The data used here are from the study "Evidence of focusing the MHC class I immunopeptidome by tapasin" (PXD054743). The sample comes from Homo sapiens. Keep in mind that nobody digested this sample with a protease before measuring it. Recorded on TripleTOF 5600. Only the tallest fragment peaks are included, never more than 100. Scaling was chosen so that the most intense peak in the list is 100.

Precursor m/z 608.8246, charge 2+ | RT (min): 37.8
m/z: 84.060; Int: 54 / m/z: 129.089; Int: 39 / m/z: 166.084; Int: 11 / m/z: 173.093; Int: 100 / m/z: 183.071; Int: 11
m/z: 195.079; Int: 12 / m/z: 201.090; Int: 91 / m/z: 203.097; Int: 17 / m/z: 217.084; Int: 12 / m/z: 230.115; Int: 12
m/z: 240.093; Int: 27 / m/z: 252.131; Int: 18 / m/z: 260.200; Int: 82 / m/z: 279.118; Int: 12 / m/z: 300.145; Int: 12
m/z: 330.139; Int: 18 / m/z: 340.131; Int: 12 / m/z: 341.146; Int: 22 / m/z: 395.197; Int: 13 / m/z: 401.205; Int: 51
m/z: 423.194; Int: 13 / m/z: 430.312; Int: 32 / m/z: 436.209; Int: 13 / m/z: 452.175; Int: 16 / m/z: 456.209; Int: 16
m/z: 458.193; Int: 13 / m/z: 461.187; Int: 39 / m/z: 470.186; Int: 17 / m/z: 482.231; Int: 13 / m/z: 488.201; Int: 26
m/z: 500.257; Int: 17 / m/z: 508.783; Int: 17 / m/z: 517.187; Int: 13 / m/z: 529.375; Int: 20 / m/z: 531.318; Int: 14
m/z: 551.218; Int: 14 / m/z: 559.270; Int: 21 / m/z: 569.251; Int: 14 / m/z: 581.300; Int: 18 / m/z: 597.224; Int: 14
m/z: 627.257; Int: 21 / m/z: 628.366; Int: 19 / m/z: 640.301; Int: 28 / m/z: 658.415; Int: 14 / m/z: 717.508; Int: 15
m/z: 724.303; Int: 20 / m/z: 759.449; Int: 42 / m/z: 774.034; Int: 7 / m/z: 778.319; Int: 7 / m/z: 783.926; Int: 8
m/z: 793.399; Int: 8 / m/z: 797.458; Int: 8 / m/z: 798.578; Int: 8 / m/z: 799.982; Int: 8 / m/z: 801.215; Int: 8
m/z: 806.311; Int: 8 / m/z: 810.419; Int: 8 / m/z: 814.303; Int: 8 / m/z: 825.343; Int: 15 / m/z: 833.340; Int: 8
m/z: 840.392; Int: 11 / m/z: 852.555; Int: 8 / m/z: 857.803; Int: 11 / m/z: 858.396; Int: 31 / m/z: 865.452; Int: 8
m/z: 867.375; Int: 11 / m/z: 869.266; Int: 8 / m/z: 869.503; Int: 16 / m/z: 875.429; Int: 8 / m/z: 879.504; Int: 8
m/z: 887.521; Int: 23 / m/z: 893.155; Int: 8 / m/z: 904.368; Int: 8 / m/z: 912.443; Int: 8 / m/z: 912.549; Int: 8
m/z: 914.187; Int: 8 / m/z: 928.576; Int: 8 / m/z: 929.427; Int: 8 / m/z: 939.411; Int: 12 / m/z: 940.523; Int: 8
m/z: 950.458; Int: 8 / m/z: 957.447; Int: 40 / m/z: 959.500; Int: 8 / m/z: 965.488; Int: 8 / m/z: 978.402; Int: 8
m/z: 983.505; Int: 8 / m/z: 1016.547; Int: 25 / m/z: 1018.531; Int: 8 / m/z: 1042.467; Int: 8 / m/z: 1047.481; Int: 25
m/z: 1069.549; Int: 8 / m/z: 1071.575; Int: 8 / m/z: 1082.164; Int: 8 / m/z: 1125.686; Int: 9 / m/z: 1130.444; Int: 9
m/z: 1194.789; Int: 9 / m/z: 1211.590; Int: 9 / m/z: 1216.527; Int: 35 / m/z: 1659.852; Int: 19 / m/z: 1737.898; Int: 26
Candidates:
#1 AEEQTEVAVKL	high
PTMs: none | Elemental formula: C52H89N13O20 | Monoisotopic mass: 1215.6347 Da | Mass error: -0.0 ppm | Share of listed intensity explained: 34% | Bond coverage: 7 of 10 | Source protein: Transcription initiation factor TFIID subunit 5 (TAF5, Q15542) | Taxon: Homo sapiens
Fragment assignments: [(260.20, "y2"), (529.38, "y5"), (658.42, "y6"), (759.45, "y7"), (887.52, "y8"), (1016.55, "y9"), (508.78, "y9^2"), (201.09, "b2"), (458.19, "b4"), (858.40, "b8"), (957.45, "b9"), (869.50, "y8-18"), (173.09, "a2"), (401.21, "int(TEVA)"), (488.20, "int(EEQT)")]